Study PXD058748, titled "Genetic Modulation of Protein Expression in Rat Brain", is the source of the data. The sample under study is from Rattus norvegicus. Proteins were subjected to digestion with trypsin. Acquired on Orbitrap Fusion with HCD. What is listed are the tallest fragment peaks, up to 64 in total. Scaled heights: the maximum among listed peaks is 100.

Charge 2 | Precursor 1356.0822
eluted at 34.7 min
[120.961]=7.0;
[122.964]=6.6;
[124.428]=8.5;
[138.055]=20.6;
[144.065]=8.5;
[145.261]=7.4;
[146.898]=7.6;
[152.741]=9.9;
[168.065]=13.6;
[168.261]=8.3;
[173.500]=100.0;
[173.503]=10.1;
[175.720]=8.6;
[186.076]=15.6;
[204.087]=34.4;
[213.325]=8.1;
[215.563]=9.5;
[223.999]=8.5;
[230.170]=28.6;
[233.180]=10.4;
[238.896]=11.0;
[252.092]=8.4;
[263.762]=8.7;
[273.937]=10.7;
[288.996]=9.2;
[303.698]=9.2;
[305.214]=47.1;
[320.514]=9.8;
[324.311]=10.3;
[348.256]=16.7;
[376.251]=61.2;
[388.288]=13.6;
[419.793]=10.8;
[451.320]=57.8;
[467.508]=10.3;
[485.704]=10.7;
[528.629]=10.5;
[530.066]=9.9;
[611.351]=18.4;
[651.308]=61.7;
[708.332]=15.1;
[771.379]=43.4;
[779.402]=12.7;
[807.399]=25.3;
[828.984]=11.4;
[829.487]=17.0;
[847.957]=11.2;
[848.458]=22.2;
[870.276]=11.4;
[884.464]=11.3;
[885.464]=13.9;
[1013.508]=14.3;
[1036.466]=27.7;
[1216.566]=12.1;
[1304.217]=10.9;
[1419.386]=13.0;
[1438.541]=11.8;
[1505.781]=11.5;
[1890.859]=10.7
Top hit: [+304.2071]-AC[+57.0215]DGVNDC[+57.0215]GDQSDELC[+57.0215]C[+57.0215]K[+304.2071] (near certain)
Modifications: a TMTpro tag on the N-terminus, carbamidomethylation on C2, carbamidomethylation on C8, carbamidomethylation on C16, carbamidomethylation on C17 and a TMTpro tag on K18
Molecular formula: C93[13C]14H173N27[15N]4O42S4
Calculated mass: 2710.1588 Da
Explained intensity: 39%
Bond coverage: 10 of 17
Observed mass: 2710.150 Da
Order taken from the database: C2-D3, N6-D7, C8-D13
Peak identities: cleaved tag = 305.21 | a1 = 348.26 | b1 = 376.25 | y1 = 451.32 | y2 = 611.35 | b3 = 651.31 | b4 = 708.33 | y3 = 771.38 | a5 = 779.40 | b5 = 807.40 | y4 = 884.46 | y5 = 1013.51 | b7 = 1036.47